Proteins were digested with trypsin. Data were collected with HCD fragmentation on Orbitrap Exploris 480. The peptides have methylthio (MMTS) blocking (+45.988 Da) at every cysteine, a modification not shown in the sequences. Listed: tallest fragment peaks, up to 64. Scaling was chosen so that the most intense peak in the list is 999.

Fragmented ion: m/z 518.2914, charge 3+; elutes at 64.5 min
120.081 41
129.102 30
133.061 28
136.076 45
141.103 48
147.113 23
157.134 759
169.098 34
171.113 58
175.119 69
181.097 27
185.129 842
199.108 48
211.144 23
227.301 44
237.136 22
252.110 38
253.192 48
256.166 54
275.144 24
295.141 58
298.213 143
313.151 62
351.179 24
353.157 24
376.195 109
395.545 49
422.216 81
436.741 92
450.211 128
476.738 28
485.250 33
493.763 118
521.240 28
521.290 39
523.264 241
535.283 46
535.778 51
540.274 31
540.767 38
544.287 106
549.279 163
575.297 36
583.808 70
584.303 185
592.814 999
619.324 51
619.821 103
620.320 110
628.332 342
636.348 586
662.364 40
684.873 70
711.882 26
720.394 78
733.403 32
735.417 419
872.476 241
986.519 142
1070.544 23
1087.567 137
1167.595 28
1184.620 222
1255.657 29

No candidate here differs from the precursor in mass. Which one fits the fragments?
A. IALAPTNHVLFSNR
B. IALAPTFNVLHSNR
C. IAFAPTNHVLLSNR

Answer: A
b and y ions matched: 19 for A, 14 for B and 5 for C.

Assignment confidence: secure, 99%
Matched peaks:
y1 +R 175.119
y3 +SN 376.195
y4 +F 523.264
y5 +L 636.348
y6 +V 735.417
y7 +H 872.476
y7++ 436.741
y8 +N 986.519
y8++ 493.763
y9 +T 1087.567
y9++ 544.287
y10 +P 1184.620
y10++ 592.814
y11 +A 1255.657
y11++ 628.332
y12++ +L 684.873
y13++ +A 720.394
b2 +IA 185.129
b3 +L 298.213
y5-NH3 619.324
y8-NH3++ 485.250
y9-NH3 1070.544
y9-H2O++ 535.283
y9-NH3++ 535.778
y10-NH3 1167.595
y10-H2O++ 583.808
y10-NH3++ 584.303
y11-NH3++ 619.821
y13-NH3++ 711.882
a2 157.134
AP-CO internal 141.103
AP internal 169.098
PT-CO internal 171.113
PT-H2O internal 181.097
PT internal 199.108
HV internal 237.136
NH internal 252.110
ALA internal 256.166
PTN-H2O internal 295.141
PTN internal 313.151
NHV internal 351.179
TNH internal 353.157
PTNH internal 450.211
PTNHV internal 549.279
PTNHVL internal 662.364
immonium F 120.081
y11-NH3++ M+1 620.320